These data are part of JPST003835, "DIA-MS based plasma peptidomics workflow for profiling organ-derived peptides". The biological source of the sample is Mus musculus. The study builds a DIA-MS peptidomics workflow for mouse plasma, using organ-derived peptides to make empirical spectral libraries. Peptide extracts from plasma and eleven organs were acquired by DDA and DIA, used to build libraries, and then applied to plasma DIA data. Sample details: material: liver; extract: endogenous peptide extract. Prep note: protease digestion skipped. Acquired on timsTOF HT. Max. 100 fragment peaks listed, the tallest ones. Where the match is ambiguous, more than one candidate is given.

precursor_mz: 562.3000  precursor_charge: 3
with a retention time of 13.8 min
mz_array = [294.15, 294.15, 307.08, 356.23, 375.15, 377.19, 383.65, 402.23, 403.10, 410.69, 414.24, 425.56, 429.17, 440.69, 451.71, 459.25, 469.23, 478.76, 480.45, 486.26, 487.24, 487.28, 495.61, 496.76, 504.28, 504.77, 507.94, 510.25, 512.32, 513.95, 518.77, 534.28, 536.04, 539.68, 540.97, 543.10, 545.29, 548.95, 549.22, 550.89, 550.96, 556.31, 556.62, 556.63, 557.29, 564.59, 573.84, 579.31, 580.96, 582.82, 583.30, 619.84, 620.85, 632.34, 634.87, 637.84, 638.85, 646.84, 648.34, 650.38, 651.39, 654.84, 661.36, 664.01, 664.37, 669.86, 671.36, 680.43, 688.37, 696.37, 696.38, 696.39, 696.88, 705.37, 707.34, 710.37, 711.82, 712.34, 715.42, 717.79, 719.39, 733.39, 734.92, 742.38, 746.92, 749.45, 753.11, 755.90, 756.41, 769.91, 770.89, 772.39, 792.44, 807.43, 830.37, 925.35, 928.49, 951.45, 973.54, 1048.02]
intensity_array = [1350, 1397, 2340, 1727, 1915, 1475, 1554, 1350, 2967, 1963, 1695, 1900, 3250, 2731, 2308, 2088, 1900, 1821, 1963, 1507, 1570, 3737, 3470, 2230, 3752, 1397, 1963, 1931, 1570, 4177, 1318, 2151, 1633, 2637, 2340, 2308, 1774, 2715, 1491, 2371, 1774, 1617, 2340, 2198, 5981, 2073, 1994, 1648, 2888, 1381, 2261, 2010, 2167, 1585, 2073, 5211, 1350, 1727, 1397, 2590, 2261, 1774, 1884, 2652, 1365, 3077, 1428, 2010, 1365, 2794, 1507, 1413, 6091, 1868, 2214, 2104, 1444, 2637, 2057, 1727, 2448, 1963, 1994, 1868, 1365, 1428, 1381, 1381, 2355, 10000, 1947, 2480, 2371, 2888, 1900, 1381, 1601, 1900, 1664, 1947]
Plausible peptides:
- AM[+15.9949]KHVEPQVKQVFQ (very high, 99%)
Modified residues: oxidation on M2
Chemical formula: C75H121N21O21S
Precursor error: +0.9 ppm
Cleavages seen: 10 of 13
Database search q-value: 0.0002
Protein: Mitochondrial import inner membrane translocase subunit TIM14 (Dnajc19, Q9CQV7)
Position in protein: 25-38
Peak annotations: 294.15 y2; 356.23 int(QVK); 469.23 b8^2+; 478.76 y8-17^2+; 487.28 y8^2+; 510.25 b9-17^2+; 518.77 b9^2+; 540.97 p-64^3+; 556.62 p-17^3+; 582.82 b10^2+; 583.30 b5; 632.34 y5-17; 637.84 b11-18^2+; 646.84 b11^2+; 648.34 b6-64; 661.36 y11-17^2+; 669.86 y11^2+; 696.37 b12^2+; 712.34 b6; 769.91 b13^2+; 807.43 y13^2+; 973.54 y8